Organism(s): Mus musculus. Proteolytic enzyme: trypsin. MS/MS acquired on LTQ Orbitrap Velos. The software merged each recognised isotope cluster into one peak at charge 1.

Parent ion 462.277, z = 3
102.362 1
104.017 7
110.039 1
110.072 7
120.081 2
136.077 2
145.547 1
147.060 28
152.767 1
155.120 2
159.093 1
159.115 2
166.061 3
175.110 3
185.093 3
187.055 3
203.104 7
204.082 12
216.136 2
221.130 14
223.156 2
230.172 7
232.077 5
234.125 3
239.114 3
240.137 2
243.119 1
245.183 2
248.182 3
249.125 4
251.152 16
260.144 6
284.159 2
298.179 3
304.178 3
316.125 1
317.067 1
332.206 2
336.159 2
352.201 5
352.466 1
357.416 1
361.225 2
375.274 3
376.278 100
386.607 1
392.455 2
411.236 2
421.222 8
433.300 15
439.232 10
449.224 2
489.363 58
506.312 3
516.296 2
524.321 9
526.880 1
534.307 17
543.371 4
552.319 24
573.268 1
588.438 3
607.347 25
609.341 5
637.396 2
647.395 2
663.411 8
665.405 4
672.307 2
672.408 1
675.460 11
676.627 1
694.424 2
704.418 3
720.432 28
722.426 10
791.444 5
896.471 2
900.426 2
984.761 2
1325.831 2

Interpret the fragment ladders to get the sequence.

The precursor at m/z 462.277, charge 3+, has a neutral mass of 1383.809 Da.

y-ion ladder, read starting at the C-terminus, from H2O plus a proton (19.018):
y1 376.278: +357.260 = K(+229.16)
y2 489.363: +113.085 = L/I
y3 663.411: +174.048 = C(+71.04)
y4 720.432: +57.021 = G
End of the y ladder to MH+: 664.38 = a gap, left open

b ladder, starting at 1.007 for a proton, read from the N-terminus:
b2 251.152: +250.145 = a gap that fits H + L/I (order open)
b3 352.201: +101.049 = T
b4 439.232: +87.031 = S
b5 552.319: +113.087 = L/I
b6 665.405: +113.086 = L/I
b7 722.426: +57.021 = G
b8 896.471: +174.045 = C(+71.04)
From the last b ion to the whole peptide (MH+, less water): 470.33 = a gap that fits K(+229.16) + L/I (order open)

Putting the steps together: <gap 250.145>TSLLGC[+71.0371]LK[+229.1629]. This is not a full sequence. Leu and Ile weigh the same, so both are written L.

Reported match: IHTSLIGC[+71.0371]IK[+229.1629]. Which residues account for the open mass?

- IH: calculated 250.143, observed 250.145
The peptide's calculated mass is 1383.811 Da.

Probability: 99%
Annotated peaks:
Imm-H 110.072
int(GC[+71.0371]-28) 204.082
a2 223.156
whole tag 230.172
int(GC[+71.0371]) 232.077
int(HT) 239.114
y2^2 245.183
b2 251.152
y3^2 332.206
b3 352.201
y1 376.278
a4 411.236
b4-18 421.222
b4 439.232
y2 489.363
a5 524.321
b5-18 534.307
b5 552.319
b6-18 647.395
y3 663.411
b6 665.405
a7 694.424
b7-18 704.418
y4 720.432
b7 722.426
b8 896.471